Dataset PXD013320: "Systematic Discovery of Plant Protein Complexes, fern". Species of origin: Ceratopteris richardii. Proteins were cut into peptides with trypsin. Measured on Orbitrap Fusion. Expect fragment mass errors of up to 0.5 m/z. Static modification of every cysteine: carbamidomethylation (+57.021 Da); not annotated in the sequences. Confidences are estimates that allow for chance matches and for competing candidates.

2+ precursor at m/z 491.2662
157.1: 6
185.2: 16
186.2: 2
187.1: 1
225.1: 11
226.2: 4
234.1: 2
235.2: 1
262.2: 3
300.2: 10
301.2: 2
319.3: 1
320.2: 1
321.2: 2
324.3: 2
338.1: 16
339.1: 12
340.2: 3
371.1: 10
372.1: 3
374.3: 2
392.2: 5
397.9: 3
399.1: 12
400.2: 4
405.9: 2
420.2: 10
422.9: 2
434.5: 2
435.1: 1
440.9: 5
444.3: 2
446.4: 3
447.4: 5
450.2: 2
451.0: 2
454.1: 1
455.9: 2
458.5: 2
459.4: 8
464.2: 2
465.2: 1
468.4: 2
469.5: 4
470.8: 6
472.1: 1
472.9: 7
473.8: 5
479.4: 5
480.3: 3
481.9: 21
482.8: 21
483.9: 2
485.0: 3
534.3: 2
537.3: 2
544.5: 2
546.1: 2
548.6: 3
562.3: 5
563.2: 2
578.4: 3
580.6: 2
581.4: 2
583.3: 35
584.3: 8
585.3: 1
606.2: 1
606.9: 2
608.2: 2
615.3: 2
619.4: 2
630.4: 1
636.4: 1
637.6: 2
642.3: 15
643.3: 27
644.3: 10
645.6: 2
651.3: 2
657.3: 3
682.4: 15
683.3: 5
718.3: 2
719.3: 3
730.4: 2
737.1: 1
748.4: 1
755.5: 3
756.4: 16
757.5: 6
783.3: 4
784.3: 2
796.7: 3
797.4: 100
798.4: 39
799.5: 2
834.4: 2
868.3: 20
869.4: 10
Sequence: IADVYSVSK
Confidence in the match: very strong, 98%
Close rivals: none found
Molecular formula: C44H72N10O15
Precursor mass error: -0.0 ppm
Intensity explained: 47%
Protein's organism: Ceratopteris richardii
Matched peaks: 797.4 is y7 | 798.4 is y7+i | 583.3 is y5 | 868.3 is y8 | 185.2 is b2 | 682.4 is y6 | 399.1 is b4 | 300.2 is b3 | 869.4 is y8+i | 420.2 is y4 | 584.3 is y5+i | 157.1 is a2 | 562.3 is b5 | 683.3 is y6+i | 400.2 is b4+i | 234.1 is y2 | 563.2 is b5+i